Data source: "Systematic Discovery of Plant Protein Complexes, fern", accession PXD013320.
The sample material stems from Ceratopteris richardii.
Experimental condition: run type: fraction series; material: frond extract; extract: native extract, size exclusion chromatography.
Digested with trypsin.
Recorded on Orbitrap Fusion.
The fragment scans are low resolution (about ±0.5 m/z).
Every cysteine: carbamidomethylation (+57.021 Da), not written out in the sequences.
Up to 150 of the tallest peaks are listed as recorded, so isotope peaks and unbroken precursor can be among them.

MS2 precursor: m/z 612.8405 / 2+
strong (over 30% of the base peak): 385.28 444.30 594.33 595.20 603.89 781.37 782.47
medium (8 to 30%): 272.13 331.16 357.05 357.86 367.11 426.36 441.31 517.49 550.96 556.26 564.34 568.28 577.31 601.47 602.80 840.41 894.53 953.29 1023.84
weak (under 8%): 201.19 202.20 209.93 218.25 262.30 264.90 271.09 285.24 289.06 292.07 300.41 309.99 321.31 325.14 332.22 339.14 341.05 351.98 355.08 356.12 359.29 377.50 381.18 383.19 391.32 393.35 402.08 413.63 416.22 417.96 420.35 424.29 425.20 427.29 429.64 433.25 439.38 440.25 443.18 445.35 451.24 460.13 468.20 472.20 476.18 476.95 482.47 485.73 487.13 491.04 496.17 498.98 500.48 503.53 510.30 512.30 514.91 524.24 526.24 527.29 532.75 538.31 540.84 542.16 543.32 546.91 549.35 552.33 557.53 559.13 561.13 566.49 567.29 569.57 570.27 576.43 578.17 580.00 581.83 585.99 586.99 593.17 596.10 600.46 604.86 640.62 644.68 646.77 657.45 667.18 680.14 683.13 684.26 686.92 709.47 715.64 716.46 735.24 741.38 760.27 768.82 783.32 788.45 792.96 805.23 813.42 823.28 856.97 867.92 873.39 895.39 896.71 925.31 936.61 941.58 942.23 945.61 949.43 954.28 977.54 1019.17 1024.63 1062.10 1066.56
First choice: NSELPWILPR - high
Modified residues: none
Calculated mass: 1223.6663 Da
Share of listed intensity explained: 34%
Bonds covered: 5 of 9
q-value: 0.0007
Protein: Rhodanese domain-containing protein (KP509_04G103300, A0A8T2V3K7)
Location: 238-247
Taxon: Ceratopteris richardii
Precursor neutral mass: 1223.666 Da
Residues the ladder does not order: S2-E3, P5-I7, P9-R10
Peak assignments: 272.13 y2, 331.16 b3, 385.28 y3, 416.22 a4, 444.30 b4, 445.35 b4 M+1, 524.24 b5-17, 556.26 y9^2+, 603.89 precursor-18^2+, 781.37 y6, 782.47 y6 M+1, 840.41 b7, 894.53 y7, 895.39 y7 M+1